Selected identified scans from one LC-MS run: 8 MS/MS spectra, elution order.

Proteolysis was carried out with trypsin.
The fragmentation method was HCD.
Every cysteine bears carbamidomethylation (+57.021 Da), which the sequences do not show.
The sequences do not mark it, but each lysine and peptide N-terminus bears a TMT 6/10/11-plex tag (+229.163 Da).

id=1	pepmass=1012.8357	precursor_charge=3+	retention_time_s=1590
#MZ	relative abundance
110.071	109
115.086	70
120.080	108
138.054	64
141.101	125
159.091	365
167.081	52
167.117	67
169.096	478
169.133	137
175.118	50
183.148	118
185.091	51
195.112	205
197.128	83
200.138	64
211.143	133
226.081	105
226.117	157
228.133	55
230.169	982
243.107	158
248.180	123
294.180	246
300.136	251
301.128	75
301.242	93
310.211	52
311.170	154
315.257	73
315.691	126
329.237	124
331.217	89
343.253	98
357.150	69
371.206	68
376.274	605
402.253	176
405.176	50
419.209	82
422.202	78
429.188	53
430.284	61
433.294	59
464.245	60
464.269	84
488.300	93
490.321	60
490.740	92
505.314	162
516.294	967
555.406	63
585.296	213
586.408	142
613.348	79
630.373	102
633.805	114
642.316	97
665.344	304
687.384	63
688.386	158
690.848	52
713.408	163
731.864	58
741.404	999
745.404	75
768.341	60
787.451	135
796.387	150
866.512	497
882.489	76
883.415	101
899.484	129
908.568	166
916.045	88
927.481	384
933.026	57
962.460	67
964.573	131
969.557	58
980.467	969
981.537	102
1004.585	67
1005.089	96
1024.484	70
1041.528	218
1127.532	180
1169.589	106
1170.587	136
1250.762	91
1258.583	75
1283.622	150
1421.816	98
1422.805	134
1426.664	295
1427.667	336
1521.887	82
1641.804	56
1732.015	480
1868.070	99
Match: TANPQWNQNITLPAMFPSMCEK, high, 99%
Assigned peaks: 120.080 imm(F); 141.101 PA-CO internal; 159.091 imm(W); 167.081 PS-H2O internal; 169.096 PA internal; 183.148 LP-CO internal; 185.091 PS internal; 200.138 NI-CO internal; 211.143 LP internal; 226.117 PQ internal; 228.133 NI internal; 230.169 cleaved tag; 243.107 NQ internal; 300.136 PAM internal; 301.128 WN internal; 331.217 b1; 357.150 NQN internal; 376.274 y1; 402.253 b2; 429.188 QWN internal; 488.300 a3; 490.740 y6(2+); 505.314 y2; 516.294 b3; 613.348 b4; 665.344 y3; 713.408 a5; 741.404 b5; 768.341 PQWNQN internal; 796.387 y4; 883.415 y5; 899.484 a6; 927.481 b6; 962.460 y6-H2O; 980.467 y6; 1041.528 b7; 1127.532 y7; 1169.589 b8; 1170.587 b8 M+1; 1258.583 y8; 1283.622 b9; 1426.664 y10; 1427.667 y10 M+1

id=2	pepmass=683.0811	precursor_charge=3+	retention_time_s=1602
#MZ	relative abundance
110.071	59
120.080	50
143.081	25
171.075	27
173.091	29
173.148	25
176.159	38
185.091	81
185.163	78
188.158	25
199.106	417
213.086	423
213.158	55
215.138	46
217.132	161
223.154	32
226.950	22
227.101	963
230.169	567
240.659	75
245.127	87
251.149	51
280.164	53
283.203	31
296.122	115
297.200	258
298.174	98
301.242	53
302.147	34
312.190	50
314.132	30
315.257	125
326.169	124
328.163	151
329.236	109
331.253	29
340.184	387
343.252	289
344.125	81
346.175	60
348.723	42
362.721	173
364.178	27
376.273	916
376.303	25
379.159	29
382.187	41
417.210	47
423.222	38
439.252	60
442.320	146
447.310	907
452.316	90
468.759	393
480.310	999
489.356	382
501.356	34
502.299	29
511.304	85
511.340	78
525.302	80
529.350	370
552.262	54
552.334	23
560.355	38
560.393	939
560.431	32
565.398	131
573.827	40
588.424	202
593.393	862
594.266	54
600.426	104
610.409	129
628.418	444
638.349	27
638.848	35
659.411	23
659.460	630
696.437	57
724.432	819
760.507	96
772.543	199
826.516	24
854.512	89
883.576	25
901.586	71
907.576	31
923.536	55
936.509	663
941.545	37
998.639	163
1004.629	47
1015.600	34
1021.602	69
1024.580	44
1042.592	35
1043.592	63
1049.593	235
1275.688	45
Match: IHIMPDIPEIVLAK, high, 99%
Assigned peaks: 110.071 imm(H); 185.091 PD-CO internal; 185.163 IV-CO internal; 199.106 PE-CO internal; 213.086 PD internal; 213.158 IV internal; 223.154 HI-CO internal; 227.101 PE internal; 230.169 cleaved tag; 240.659 b2(2+); 251.149 HI internal; 297.200 b3(2+); 315.257 a1; 326.169 PDI internal; 340.184 IPE internal; 343.252 b1; 344.125 MPD internal; 362.721 b4(2+); 376.273 y1; 382.187 HIM internal; 423.222 PDIP internal; 439.252 PEIV internal; 447.310 y2; 452.316 a2; 468.759 b6(2+); 480.310 b2; 525.302 b7(2+); 552.262 PDIPE internal; 552.334 PEIVL internal; 560.393 y3; 565.398 a3; 573.827 b8(2+); 593.393 b3; 638.349 b9(2+); 638.848 b9(2+) M+1; 659.460 y4; 696.437 a4; 724.432 b4; 772.543 y5; 883.576 y6-H2O; 901.586 y6; 936.509 b6; 998.639 y7; 1021.602 a7; 1049.593 b7; 1275.688 b9

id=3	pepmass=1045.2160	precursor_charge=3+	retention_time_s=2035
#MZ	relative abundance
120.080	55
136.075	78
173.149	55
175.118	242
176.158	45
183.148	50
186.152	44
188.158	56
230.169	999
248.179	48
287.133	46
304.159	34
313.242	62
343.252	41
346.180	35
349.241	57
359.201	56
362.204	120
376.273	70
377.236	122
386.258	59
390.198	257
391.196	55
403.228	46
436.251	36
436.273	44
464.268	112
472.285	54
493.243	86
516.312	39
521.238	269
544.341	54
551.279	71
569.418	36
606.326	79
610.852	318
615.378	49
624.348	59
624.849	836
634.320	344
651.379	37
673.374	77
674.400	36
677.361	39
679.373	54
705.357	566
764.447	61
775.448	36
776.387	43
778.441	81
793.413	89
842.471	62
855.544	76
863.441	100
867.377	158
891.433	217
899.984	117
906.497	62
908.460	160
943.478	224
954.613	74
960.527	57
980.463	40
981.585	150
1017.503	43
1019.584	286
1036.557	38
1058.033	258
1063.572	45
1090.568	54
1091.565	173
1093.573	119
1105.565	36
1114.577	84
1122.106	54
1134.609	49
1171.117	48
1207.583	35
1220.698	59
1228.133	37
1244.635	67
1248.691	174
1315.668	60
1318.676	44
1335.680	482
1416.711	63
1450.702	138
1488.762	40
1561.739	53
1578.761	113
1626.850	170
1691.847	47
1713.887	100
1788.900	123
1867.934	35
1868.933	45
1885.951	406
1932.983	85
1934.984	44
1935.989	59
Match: CMLAWKPPLQDGGSDIINYIVER, high, 99%
Assigned peaks: 136.075 imm(Y); 175.118 y1; 230.169 cleaved tag; 287.133 y2-NH3; 304.159 y2; 362.204 a1; 390.198 b1; 391.196 INY internal; 403.228 y3; 436.251 PPLQ internal; 493.243 a2; 516.312 y4; 521.238 b2; 544.341 WK internal; 551.279 PPLQD internal; 606.326 a3; 615.378 AWK internal; 624.849 b6(2+); 634.320 b3; 673.374 b7(2+); 677.361 a4; 679.373 y5; 705.357 b4; 776.387 y6-NH3; 778.441 b9(2+); 793.413 y6; 842.471 b10(2+); 863.441 a5; 891.433 b5; 899.984 b11(2+); 906.497 y7; 943.478 y17(2+); 1019.584 y8; 1058.033 b15(2+); 1105.565 b16-H2O(2+); 1114.577 b16(2+); 1122.106 y18(2+); 1134.609 y9; 1171.117 b17(2+); 1220.698 a6; 1228.133 b18(2+); 1248.691 b6; 1335.680 y12; 1450.702 y13; 1561.739 y14-NH3; 1578.761 y14; 1691.847 y15; 1788.900 y16; 1867.934 y17-H2O; 1868.933 y17-NH3; 1885.951 y17

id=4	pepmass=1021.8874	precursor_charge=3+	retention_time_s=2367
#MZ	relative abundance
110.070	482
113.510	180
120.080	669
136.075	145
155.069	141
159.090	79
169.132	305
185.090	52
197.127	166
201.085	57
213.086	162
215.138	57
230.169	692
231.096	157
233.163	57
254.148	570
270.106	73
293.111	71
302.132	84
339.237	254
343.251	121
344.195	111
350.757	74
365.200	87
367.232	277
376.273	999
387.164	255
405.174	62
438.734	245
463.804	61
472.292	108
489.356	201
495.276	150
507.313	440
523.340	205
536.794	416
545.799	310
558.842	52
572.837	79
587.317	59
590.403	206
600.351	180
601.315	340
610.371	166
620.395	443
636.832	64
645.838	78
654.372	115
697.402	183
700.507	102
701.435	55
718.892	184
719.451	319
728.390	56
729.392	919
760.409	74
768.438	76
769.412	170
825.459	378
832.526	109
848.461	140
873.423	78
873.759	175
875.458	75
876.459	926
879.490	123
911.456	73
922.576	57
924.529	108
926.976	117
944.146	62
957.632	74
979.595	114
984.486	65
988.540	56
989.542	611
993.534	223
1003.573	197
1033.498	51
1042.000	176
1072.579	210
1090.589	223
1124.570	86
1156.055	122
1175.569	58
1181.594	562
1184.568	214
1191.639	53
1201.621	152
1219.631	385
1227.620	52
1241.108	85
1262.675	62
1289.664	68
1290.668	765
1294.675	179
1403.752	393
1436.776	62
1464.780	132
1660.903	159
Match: IEQEFLTEALPVGLIGMNCVLMK, high, 99%
Assigned peaks: 120.080 imm(F); 169.132 PV-CO internal; 197.127 PV internal; 201.085 EA internal; 213.086 TE-H2O internal; 215.138 LT internal; 230.169 cleaved tag; 231.096 TE internal; 254.148 PVG internal; 302.132 TEA internal; 343.251 b1; 344.195 VLM internal; 367.232 LPVG internal; 376.273 y1; 387.164 QEF-H2O internal; 405.174 QEF internal; 472.292 b2; 507.313 y2; 600.351 b3; 620.395 y3; 729.392 b4; 848.461 a5; 876.459 b5; 879.490 y5; 989.542 b6; 993.534 y6; 1072.579 b7-H2O; 1090.589 b7; 1124.570 y7; 1181.594 y8; 1191.639 a8; 1201.621 b8-H2O; 1219.631 b8; 1262.675 a9; 1290.668 b9; 1294.675 y9; 1403.752 b10; 1464.780 y11; 1660.903 y13

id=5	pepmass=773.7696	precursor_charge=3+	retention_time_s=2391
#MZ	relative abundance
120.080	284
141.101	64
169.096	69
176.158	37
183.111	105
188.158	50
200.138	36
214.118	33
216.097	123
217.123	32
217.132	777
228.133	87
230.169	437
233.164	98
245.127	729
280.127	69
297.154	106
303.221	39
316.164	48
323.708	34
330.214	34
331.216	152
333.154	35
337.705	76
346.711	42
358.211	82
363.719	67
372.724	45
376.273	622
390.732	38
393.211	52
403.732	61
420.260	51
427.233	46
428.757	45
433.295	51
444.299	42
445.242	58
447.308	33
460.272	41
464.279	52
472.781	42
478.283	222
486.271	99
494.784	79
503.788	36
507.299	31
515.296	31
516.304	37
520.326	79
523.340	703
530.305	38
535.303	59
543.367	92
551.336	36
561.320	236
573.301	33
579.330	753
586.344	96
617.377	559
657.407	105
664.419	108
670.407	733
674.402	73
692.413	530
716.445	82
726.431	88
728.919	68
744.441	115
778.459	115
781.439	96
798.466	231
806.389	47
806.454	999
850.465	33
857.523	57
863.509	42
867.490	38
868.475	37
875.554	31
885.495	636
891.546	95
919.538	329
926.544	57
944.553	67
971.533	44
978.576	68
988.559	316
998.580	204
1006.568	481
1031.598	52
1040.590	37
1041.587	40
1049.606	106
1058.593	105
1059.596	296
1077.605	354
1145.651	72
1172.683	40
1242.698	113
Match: TFTLNLSAPFISQFFK, high, 99%
Assigned peaks: 120.080 imm(F); 141.101 AP-CO internal; 169.096 AP internal; 200.138 LN-CO internal; 216.097 SQ internal; 217.132 PF-CO internal; 228.133 LN internal; 230.169 cleaved tag; 245.127 PF internal; 303.221 a1; 316.164 APF internal; 331.216 b1; 358.211 PFI internal; 376.273 y1; 445.242 PFIS internal; 460.272 b2-H2O; 478.283 b2; 523.340 y2; 551.336 a3; 561.320 b3-H2O; 573.301 PFISQ internal; 579.330 b3; 664.419 a4; 670.407 y3; 674.402 b4-H2O; 692.413 b4; 778.459 a5; 781.439 y4-NH3; 798.466 y4; 806.454 b5; 867.490 y5-H2O; 868.475 y5-NH3; 885.495 y5; 891.546 a6; 919.538 b6; 978.576 a7; 988.559 b7-H2O; 998.580 y6; 1006.568 b7; 1049.606 a8; 1059.596 b8-H2O; 1077.605 b8; 1145.651 y7; 1242.698 y8
Further peaks fit a co-eluting peptide: TLVNSISNLVNAFVPSGK, 3+, precursor 773.45. Ions: 433.295 y2; 444.299 b2; 520.326 y3; 543.367 b3; 617.377 y4; 657.407 b4; 716.445 y5; 744.441 b5; 857.523 b6; 863.509 y6; 944.553 b7; 1058.593 b8

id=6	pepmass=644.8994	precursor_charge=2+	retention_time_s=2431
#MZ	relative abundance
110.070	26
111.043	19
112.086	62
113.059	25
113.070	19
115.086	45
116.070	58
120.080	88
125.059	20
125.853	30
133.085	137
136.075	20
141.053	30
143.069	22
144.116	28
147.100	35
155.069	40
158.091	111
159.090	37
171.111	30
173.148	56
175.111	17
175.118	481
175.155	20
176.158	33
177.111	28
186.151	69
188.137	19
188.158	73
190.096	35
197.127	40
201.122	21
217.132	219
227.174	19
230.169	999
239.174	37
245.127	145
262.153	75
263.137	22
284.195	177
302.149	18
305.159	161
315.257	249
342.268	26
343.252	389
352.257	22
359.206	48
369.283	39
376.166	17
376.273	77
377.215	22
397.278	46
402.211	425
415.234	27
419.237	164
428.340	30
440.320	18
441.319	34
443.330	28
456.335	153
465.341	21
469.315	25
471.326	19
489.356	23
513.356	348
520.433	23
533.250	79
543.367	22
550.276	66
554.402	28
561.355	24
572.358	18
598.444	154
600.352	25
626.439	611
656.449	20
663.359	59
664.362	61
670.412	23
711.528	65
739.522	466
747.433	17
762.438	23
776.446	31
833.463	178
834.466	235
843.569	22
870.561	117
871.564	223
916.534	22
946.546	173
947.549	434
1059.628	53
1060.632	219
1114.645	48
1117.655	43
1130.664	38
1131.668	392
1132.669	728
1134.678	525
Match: LLGLLMPFR, high, 99%
Assigned peaks: 112.086 imm(R-NH3); 120.080 imm(F); 158.091 y1-NH3; 175.118 y1; 230.169 cleaved tag; 284.195 LGL internal; 305.159 y2-NH3; 315.257 a1; 343.252 b1; 376.166 MPF internal; 397.278 LGLL internal; 402.211 y3-NH3; 415.234 GLLM internal; 419.237 y3; 428.340 a2; 456.335 b2; 513.356 b3; 533.250 y4-NH3; 550.276 y4; 598.444 a4; 626.439 b4; 663.359 y5; 711.528 a5; 739.522 b5; 776.446 y6; 833.463 y7; 870.561 b6; 946.546 y8

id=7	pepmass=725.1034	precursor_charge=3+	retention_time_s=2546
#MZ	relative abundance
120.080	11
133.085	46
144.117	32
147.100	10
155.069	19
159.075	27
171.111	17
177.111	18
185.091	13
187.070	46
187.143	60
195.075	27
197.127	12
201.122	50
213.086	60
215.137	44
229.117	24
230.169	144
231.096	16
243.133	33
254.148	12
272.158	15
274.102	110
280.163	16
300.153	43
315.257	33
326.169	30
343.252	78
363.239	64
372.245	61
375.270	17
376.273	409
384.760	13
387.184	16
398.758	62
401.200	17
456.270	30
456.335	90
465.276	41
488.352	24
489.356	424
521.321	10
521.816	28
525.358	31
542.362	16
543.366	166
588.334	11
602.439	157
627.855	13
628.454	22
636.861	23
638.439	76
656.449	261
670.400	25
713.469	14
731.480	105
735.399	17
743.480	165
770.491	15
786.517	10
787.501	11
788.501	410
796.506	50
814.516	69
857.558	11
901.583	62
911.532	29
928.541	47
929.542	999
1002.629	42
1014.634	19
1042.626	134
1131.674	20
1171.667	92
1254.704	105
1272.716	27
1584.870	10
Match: ILSISADIETIGEILK, high, 99%
Assigned peaks: 159.075 SA internal; 171.111 IG internal; 187.070 AD internal; 187.143 TI-CO internal; 197.127 TI-H2O internal; 201.122 LS internal; 213.086 ET-H2O internal; 215.137 TI internal; 229.117 DI internal; 230.169 cleaved tag; 231.096 ET internal; 243.133 IE internal; 254.148 ISA-H2O internal; 272.158 ISA internal; 274.102 SAD internal; 300.153 ADI internal; 315.257 a1; 343.252 b1; 376.273 y1; 387.184 ISAD internal; 401.200 ETIG internal; 456.335 b2; 489.356 y2; 525.358 b3-H2O; 543.366 b3; 602.439 y3; 628.454 a4; 638.439 b4-H2O; 656.449 b4; 713.469 y4-H2O; 731.480 y4; 743.480 b5; 770.491 y5-H2O; 786.517 a6; 788.501 y5; 796.506 b6-H2O; 814.516 b6; 901.583 y6; 911.532 b7-H2O; 929.542 b7; 1002.629 y7; 1014.634 a8; 1042.626 b8; 1131.674 y8; 1171.667 b9; 1254.704 b10-H2O; 1272.716 b10

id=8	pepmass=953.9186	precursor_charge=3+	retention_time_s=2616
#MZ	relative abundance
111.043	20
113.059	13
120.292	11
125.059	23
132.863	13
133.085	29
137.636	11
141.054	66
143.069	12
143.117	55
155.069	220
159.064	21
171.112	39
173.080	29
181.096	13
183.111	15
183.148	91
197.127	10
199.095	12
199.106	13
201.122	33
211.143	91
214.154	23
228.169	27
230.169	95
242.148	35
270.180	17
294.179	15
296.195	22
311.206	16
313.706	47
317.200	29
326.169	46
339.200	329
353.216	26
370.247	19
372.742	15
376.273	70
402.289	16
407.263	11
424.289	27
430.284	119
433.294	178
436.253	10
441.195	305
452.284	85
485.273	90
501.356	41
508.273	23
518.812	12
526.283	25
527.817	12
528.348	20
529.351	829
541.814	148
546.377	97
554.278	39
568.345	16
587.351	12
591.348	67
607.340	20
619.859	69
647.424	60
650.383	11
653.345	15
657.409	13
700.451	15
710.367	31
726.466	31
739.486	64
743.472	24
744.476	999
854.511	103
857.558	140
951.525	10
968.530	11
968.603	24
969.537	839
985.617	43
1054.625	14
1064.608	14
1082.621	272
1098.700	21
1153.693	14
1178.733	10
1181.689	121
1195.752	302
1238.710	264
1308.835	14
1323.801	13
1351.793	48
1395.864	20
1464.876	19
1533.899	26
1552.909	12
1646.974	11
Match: SLVPLDDLVGIISLPLQIPTLGK, high, 99%
Assigned peaks: 143.117 GI-CO internal; 171.112 GI internal; 181.096 PT-H2O internal; 183.111 IS-H2O internal; 183.148 PL-CO internal; 197.127 VP internal; 199.106 PT internal; 201.122 IS internal; 211.143 PL internal; 214.154 LQ-CO internal; 230.169 cleaved tag; 242.148 LQ internal; 270.180 LVG internal; 317.200 b1; 326.169 PLD internal; 339.200 PLQ internal; 372.742 y5(2+); 376.273 y1; 402.289 a2; 430.284 b2; 433.294 y2; 441.195 PLDD internal; 452.284 LPLQ internal; 501.356 a3; 529.351 b3; 546.377 y3; 554.278 PLDDL internal; 647.424 y4; 650.383 PLQIPT internal; 653.345 PLDDLV internal; 726.466 y5-H2O; 739.486 b5; 744.476 y5; 854.511 b6; 857.558 y6; 951.525 b7-H2O; 969.537 b7; 985.617 y7; 1054.625 a8; 1064.608 b8-H2O; 1082.621 b8; 1098.700 y8; 1153.693 a9; 1178.733 y9-NH3; 1181.689 b9; 1195.752 y9; 1238.710 b10; 1308.835 y10; 1323.801 a11; 1351.793 b11; 1395.864 y11; 1464.876 b12; 1533.899 b13-H2O; 1646.974 b14-H2O